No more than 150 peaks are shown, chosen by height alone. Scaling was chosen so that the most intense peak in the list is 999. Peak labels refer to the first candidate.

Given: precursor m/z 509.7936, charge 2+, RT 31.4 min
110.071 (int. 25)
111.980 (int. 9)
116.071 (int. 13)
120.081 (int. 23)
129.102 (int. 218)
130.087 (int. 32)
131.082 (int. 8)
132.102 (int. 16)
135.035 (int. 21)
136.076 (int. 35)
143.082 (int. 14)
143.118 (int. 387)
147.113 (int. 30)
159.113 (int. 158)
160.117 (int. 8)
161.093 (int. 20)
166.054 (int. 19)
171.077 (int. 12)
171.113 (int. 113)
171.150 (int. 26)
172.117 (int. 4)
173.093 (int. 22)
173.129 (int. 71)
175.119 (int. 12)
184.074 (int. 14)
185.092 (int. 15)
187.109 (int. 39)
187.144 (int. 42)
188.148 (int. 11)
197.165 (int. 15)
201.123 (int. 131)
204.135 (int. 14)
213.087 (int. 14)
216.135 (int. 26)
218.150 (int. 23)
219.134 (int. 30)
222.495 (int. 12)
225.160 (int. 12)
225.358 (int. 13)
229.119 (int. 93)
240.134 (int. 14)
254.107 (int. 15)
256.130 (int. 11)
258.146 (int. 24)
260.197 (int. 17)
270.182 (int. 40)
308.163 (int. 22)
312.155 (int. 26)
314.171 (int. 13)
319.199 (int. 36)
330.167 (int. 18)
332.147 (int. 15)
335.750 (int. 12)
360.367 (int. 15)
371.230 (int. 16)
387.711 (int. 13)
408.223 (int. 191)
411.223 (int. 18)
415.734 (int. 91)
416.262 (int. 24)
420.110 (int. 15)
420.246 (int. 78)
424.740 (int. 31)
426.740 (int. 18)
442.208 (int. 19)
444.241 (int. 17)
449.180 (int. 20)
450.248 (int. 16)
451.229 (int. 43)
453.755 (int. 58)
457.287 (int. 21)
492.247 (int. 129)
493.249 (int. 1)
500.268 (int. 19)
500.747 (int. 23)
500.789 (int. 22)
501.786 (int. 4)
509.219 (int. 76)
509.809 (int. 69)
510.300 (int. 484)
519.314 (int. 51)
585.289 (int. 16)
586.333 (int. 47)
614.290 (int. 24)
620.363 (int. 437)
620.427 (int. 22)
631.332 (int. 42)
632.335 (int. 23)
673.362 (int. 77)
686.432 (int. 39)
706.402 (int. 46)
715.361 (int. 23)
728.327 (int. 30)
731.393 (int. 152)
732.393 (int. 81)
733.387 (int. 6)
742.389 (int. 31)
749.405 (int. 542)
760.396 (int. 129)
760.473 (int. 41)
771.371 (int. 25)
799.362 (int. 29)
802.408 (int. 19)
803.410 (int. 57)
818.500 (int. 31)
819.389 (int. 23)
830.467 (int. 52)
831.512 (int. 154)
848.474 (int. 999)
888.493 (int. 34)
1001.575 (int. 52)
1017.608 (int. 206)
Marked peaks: {"147.113": "y1", "218.150": "y2", "319.199": "y3", "420.246": "y4", "519.314": "y5", "620.363": "y6", "749.405": "y7", "848.474": "y8", "424.740": "y8(2+)", "171.113": "b2", "270.182": "b3", "500.268": "b5", "129.102": "y1-H2O", "130.087": "y1-NH3", "201.123": "y2-NH3", "731.393": "y7-H2O", "830.467": "y8-H2O", "415.734": "y8-H2O(2+)", "143.118": "a2", "500.789": "p-H2O(2+)", "173.093": "internal-TA", "229.119": "internal-VE", "312.155": "internal-VET-H2O", "330.167": "internal-VET", "172.117": "b2 M+1", "732.393": "y7-H2O M+1"}
Candidates, best first: {"AVVETVTTAK": "firm, 99%"}
Modifications: none | Precursor mass error: +2.0 ppm | Explained intensity: 52% | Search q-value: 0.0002 | Protein: Methionine--tRNA ligase, cytoplasmic (MARS1, P56192) | Position in protein: 829-838 | Species: Homo sapiens | Precursor neutral mass: 1017.573 Da

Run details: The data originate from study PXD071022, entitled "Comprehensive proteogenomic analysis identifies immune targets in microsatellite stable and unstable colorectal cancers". The specimen is from Homo sapiens. Conditions of this sample: material: primary tumor tissue (colon); clinical group: colorectal adenocarcinoma; extract: HLA class I peptides (W6/32 immunoprecipitation). Enzyme field: none; sample not digested. Analysis was carried out on Orbitrap Ascend.